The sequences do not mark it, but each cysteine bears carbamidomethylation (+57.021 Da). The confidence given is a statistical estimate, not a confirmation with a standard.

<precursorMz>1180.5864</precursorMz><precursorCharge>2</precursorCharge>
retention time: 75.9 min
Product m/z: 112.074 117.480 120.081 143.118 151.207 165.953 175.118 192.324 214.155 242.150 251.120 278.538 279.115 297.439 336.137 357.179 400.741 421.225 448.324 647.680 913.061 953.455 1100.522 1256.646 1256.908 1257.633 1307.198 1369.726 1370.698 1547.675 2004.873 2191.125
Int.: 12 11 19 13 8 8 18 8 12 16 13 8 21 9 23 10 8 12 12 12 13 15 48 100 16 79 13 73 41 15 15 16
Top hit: FMGIEGENLIGVFSANEYLTR
Certainty: probable
Close rivals: none close
Modifications: none
Chemical formula: C106H162N26O33S
Calculated mass: 2359.1518 Da
Precursor error: +2.7 ppm
From protein: Oxidoreductase (gltA, S5ZM04)
Protein positions: 284-304
Neutral mass: 2359.158 Da
Residues the ladder does not order: F1-M2, I4-L9, G11-V12, S14-T20
Labelled peaks: [(1256.65, "y11"), (1369.73, "y12"), (1100.52, "y9"), (336.14, "b3"), (279.12, "b2"), (120.08, "F immonium"), (175.12, "y1"), (953.46, "y8"), (251.12, "a2")]

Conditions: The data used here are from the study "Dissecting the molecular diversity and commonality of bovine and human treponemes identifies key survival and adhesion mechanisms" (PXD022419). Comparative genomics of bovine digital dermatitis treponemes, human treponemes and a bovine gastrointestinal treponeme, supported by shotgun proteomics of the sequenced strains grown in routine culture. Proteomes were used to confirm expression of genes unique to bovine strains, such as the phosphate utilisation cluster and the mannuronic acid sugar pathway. Sample details: organism: Treponema pedis; material: cell pellet. The protease here was trypsin. Acquisition instrument: Q Exactive.